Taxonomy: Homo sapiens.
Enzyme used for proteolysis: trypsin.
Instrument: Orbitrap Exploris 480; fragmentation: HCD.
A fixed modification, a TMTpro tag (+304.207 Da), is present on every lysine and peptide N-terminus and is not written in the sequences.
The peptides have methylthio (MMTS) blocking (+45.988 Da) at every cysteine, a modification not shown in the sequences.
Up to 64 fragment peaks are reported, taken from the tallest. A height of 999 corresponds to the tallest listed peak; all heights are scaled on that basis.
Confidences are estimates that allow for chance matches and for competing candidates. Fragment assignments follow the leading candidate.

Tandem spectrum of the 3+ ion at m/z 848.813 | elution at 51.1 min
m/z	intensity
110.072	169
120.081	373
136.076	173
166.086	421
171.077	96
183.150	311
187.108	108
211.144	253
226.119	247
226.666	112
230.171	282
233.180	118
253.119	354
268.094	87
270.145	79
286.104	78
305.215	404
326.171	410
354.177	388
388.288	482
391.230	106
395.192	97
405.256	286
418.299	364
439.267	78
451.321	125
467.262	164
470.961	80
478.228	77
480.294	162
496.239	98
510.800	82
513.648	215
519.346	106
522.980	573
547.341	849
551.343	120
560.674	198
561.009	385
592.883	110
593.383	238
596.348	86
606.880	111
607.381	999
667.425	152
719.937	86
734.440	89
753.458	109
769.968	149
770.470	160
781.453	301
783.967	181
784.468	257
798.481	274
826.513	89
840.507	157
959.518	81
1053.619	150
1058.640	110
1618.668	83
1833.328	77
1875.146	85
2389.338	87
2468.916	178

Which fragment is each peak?
166.086 y1; 253.119 y2; 418.299 b1; 547.341 b2; 781.453 b4; 391.230 b4^2; 607.381 b5^2; 719.937 b7^2; 783.967 b8^2; 840.507 b9^2; 519.346 a2; 753.458 a4; 326.171 PID internal; 354.177 PQQ internal; 467.262 PQQI internal; 667.425 PHK internal; 110.072 immonium H; 120.081 immonium F; 305.215 tag ion; 784.468 b8^2 isotope

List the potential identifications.
LEPHKPQQIPIDSTVSF
P(correct): 99%
Other contenders: nothing close

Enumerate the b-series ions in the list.
b1, b2, b4, b5, b7, b8 and b9.

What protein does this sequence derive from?
Nuclear inhibitor of protein phosphatase 1 (PPP1R8, Q12972), residues 101 to 117.

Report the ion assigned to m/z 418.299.
Ion: b1. m/z: 418.299. Corresponds to the first residue (L), charge 1+.

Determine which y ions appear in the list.
y1 and y2.